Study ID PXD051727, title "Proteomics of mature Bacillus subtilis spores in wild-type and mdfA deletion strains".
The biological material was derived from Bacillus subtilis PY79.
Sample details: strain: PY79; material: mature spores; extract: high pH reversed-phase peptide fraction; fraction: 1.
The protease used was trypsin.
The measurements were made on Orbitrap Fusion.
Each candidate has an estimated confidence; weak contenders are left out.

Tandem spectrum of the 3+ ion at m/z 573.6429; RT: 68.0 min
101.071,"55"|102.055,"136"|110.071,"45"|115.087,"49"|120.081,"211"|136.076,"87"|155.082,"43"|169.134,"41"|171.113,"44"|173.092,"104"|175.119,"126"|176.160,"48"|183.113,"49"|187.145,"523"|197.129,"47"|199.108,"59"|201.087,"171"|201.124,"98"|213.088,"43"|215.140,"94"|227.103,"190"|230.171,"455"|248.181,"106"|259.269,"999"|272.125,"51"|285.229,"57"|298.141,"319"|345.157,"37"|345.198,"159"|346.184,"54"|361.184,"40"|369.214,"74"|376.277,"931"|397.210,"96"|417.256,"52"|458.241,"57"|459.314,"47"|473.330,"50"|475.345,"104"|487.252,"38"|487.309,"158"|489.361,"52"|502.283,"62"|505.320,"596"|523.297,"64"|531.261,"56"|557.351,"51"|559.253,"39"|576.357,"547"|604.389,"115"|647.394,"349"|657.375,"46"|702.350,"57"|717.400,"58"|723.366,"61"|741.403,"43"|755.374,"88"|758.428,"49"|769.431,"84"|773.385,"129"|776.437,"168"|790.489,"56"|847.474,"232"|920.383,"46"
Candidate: TIGGFPEAVAEAAEK[+229.1629] (confidence 99%)
Theoretical neutral mass: 1717.9090 Da; Matched intensity: 64%; Source protein: Arginine--tRNA ligase (argS, P46906); Residues: 478-492; Neutral mass: 1717.907 Da; Residues whose order the peaks leave open: T1-I2, G3-E7
Marked peaks:
101.071,"55" [none]|102.055,"136" [imm(E)]|110.071,"45" [none]|115.087,"49" [none]|120.081,"211" [imm(F)]|136.076,"87" [none]|155.082,"43" [none]|169.134,"41" [none]|171.113,"44" [internal IG]|173.092,"104" [internal EA-CO]|175.119,"126" [none]|176.160,"48" [none]|183.113,"49" [none]|187.145,"523" [a2]|197.129,"47" [b2-H2O]|199.108,"59" [internal PE-CO]|201.087,"171" [internal EA]|201.124,"98" [none]|213.088,"43" [none]|215.140,"94" [b2]|227.103,"190" [internal PE]|230.171,"455" [cleaved tag]|248.181,"106" [none]|259.269,"999" [none]|272.125,"51" [internal AEA]|285.229,"57" [none]|298.141,"319" [internal PEA]|345.157,"37" [none]|345.198,"159" [none]|346.184,"54" [none]|361.184,"40" [none]|369.214,"74" [none]|376.277,"931" [y1]|397.210,"96" [internal PEAV]|417.256,"52" [none]|458.241,"57" [b5-H2O]|459.314,"47" [none]|473.330,"50" [none]|475.345,"104" [none]|487.252,"38" [none]|487.309,"158" [y2-H2O]|489.361,"52" [none]|502.283,"62" [none]|505.320,"596" [y2]|523.297,"64" [none]|531.261,"56" [none]|557.351,"51" [none]|559.253,"39" [none]|576.357,"547" [y3]|604.389,"115" [none]|647.394,"349" [y4]|657.375,"46" [none]|702.350,"57" [b7]|717.400,"58" [none]|723.366,"61" [none]|741.403,"43" [none]|755.374,"88" [b8-H2O]|758.428,"49" [y5-H2O]|769.431,"84" [none]|773.385,"129" [b8]|776.437,"168" [y5]|790.489,"56" [none]|847.474,"232" [y6]|920.383,"46" [none]